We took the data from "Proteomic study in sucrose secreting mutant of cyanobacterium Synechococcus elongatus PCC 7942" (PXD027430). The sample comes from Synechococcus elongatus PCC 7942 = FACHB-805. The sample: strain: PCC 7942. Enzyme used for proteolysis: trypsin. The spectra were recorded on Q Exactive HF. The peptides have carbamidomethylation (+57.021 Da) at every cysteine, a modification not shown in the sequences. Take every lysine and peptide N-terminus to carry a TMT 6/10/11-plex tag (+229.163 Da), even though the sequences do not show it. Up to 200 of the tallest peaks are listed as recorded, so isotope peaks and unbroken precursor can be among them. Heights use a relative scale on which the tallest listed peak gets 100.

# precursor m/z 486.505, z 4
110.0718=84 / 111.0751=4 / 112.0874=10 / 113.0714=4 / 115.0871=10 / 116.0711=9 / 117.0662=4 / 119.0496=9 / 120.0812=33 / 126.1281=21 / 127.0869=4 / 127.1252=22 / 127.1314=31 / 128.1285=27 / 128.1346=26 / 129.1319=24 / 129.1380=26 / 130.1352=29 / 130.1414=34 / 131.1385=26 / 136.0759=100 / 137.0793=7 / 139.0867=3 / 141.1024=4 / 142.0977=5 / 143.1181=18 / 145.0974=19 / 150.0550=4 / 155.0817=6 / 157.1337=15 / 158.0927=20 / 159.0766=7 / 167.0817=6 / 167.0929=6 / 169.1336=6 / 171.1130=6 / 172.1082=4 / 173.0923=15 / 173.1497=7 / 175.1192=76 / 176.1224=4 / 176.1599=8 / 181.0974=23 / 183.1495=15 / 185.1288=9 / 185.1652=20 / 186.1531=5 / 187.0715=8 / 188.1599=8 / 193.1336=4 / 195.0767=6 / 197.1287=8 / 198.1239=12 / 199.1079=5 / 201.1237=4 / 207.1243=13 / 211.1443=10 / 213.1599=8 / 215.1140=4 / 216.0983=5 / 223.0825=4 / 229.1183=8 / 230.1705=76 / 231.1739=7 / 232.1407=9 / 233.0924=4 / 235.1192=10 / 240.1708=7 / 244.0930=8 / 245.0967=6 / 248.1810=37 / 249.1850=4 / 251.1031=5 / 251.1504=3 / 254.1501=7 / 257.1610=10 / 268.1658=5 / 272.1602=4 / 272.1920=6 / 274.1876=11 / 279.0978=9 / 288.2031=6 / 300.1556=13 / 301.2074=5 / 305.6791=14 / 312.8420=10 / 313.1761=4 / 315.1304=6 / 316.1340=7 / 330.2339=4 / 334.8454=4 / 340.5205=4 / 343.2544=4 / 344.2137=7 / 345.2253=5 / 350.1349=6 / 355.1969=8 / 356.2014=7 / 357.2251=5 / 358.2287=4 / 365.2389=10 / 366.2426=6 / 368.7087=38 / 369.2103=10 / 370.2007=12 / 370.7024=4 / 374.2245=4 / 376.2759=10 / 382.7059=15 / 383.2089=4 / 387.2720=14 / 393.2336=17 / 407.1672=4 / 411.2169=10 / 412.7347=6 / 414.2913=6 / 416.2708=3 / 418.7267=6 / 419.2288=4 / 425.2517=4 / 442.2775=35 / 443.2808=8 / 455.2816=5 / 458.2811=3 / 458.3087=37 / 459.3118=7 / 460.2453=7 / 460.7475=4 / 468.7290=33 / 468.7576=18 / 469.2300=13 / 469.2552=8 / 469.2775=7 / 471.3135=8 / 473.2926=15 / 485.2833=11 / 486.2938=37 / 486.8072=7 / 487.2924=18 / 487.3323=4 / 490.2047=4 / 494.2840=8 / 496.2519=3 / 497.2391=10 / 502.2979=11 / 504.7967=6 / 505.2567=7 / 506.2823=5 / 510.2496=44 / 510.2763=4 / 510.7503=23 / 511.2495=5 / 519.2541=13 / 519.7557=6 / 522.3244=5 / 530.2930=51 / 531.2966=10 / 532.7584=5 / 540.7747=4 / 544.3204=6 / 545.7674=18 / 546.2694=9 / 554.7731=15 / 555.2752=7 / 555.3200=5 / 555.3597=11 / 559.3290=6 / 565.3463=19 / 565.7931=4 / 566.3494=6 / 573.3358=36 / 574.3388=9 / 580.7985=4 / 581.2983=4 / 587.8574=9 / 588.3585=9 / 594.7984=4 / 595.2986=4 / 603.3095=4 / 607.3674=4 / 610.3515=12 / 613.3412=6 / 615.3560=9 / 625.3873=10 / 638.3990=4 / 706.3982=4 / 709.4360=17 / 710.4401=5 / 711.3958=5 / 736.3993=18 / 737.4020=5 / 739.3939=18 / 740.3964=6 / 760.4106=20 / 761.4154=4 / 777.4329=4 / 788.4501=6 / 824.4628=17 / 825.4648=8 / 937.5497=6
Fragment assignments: 136.0759 [imm. Y] | 110.0718 [imm. H] | 230.1705 [cleaved tag] | 175.1192 [y(1)+] | 530.2930 [b(2)+] | 510.2496 [b(7)-H2O++] | 458.3087 [y(4)+] | 573.3358 [y(5)+] | 130.1414 [reporter ion] | 468.7290 [b(6)++] | 127.1314 [reporter ion] | 130.1352 [reporter ion] | 128.1285 [reporter ion] | 131.1385 [reporter ion] | 128.1346 [reporter ion] | 129.1380 [reporter ion] | 129.1319 [reporter ion] | 510.7503 [b(7)-H2O++ isotope] | 127.1252 [reporter ion] | 126.1281 [reporter ion] | 185.1652 [internal LV-CO] | 158.0927 [y(1)-NH3+] | 145.0974 [internal TA-CO] | 736.3993 [y(6)+] | 545.7674 [b(8)-H2O++] | 143.1181 [internal AV-CO] | 393.2336 [b(1)+] | 173.0923 [internal TA] | 157.1337 [internal AL-CO] | 382.7059 [b(4)++] | 554.7731 [b(8)++] | 387.2720 [y(3)+] | 519.2541 [b(7)++] | 469.2300 [b(6)++ isotope] | 300.1556 [internal DAL] | 207.1243 [internal HP-CO] | 274.1876 [y(2)+] | 502.2979 [a(2)+] | 112.0874 [imm. R-NH3] | 235.1192 [internal HP] | 365.2389 [a(1)+] | 531.2966 [b(2)+ isotope] | 257.1610 [y(2)-NH3+] | 411.2169 [b(5)++] | 546.2694 [b(8)-H2O++ isotope] | 279.0978 [internal YD] | 574.3388 [y(5)+ isotope] | 185.1288 [internal AL] | 187.0715 [internal DA] | 213.1599 [internal LV] | 254.1501 [internal TAV-H2O] | 231.1739 [cleaved tag isotope] | 459.3118 [y(4)+ isotope] | 159.0766 [internal DA-CO] | 555.2752 [b(8)++ isotope] | 137.0793 [imm. Y isotope] | 350.1349 [internal YDA] | 155.0817 [internal TA-H2O] | 171.1130 [internal AV] | 519.7557 [b(7)++ isotope] | 366.2426 [a(1)+ isotope] | 511.2495 [b(7)-H2O++ 2nd isotope] | 251.1031 [internal YD-CO] | 555.3200 [y(5)-H2O+] | 737.4020 [y(6)+ isotope] | 407.1672 [internal PHGD] | 176.1224 [y(1)+ isotope] | 111.0751 [imm. H isotope] | 383.2089 [b(4)++ isotope] | 581.2983 [y(11)-H2O++] | 272.1602 [internal TAV]
Best match: YHPHGDTAVYDALVR
Confidence in the match: very high, 99%
Modified residues: only the fixed ones
Calculated monoisotopic mass: 1941.9900 Da
Intensity explained: 56%
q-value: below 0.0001
Species: Synechococcus elongatus
Order not fixed by the main ion series: P3-H4
Further peaks fit a co-eluting peptide: VETFAHLQQR, 3+, precursor 486.61. Ions: 458.2811 [b(2)+] | 544.3204 [y(4)+] | 559.3290 [b(3)+] | 706.3982 [b(4)+] | 777.4329 [b(5)+]